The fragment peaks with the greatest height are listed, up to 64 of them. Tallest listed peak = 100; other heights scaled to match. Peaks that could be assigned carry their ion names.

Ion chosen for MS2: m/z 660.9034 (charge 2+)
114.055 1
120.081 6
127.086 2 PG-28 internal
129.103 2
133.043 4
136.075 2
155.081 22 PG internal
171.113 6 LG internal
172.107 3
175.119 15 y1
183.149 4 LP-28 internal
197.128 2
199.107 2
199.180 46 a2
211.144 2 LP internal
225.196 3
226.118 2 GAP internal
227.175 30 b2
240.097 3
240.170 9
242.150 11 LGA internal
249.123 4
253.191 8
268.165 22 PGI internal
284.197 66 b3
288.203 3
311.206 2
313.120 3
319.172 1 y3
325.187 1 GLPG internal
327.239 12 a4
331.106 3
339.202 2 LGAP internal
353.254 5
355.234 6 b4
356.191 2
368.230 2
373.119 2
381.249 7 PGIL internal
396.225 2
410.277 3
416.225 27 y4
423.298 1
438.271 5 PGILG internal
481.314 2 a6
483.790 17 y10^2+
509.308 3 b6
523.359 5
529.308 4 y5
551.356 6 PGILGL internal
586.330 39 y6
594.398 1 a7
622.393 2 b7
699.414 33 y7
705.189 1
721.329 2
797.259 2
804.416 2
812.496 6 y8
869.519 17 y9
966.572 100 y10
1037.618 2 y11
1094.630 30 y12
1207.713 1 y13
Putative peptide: LLGAPGILGLPGSR
Conf.: 99%
Other candidates: none
Elemental formula: C60H105N17O16
Theoretical neutral mass: 1319.7925 Da
Mass error: -0.2 ppm
Matched intensity: 86%
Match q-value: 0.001
Protein: Collagen alpha-2(I) chain (COL1A2, O46392)
Position in protein: 866-879
Protein's organism: Canis lupus
Peptide ends: one end was not made by the enzyme

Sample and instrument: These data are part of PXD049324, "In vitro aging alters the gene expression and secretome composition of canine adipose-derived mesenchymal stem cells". organism=Canis lupus familiaris. Sample details: strain: adipose-derived mesenchymal stem cells; material: secretome (conditioned culture medium); health: healthy donor; medium: serum-free DMEM low glucose, 48 h; extract: TCA/deoxycholate protein precipitation, trypsin digest. Protease: trypsin. Instrument: Q Exactive Plus.